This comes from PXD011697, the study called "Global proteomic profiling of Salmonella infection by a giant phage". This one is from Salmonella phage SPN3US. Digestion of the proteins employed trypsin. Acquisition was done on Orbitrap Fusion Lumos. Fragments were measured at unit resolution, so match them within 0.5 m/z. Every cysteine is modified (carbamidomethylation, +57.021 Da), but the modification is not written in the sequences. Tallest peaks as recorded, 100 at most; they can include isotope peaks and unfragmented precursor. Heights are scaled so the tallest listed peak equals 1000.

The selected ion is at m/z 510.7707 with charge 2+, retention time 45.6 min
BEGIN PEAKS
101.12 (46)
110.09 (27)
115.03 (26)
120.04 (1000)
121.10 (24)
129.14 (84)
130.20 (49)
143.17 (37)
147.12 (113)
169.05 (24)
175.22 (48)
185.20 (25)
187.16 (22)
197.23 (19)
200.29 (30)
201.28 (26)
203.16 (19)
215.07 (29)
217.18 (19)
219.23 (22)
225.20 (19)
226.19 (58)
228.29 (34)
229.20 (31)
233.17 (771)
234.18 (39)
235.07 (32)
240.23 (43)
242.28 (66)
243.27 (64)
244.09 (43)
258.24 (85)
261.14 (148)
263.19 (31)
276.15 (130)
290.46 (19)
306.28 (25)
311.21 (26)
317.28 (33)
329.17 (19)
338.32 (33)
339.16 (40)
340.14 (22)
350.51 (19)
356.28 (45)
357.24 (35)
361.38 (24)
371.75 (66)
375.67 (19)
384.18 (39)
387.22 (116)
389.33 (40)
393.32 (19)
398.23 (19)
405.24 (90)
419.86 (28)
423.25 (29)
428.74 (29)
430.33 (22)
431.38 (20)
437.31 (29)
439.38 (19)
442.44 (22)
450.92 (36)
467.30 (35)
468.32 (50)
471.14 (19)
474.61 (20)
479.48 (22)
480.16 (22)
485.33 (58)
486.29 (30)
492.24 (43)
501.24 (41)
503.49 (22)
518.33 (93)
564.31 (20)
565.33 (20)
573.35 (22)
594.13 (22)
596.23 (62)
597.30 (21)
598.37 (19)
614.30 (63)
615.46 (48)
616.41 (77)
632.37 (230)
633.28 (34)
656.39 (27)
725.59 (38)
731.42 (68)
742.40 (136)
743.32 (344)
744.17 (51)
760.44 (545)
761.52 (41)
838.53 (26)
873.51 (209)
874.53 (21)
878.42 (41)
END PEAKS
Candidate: FLQNLEEK
How sure: 0.99
Modified residues: none | Formula: C46H73N11O15 | Calculated monoisotopic mass: 1019.5288 Da | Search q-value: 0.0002 | Stretches of unproven order: none
Peak labels: 129.14 -> y1-H2O | 147.12 -> y1 | 233.17 -> a2 | 258.24 -> y2-H2O | 261.14 -> b2 | 276.15 -> y2 | 387.22 -> y3-H2O | 389.33 -> b3 | 405.24 -> y3 | 485.33 -> b4-H2O | 518.33 -> y4 | 616.41 -> b5 | 632.37 -> y5 | 633.28 -> y5 isotope | 742.40 -> y6-H2O | 760.44 -> y6 | 761.52 -> y6 isotope | 873.51 -> y7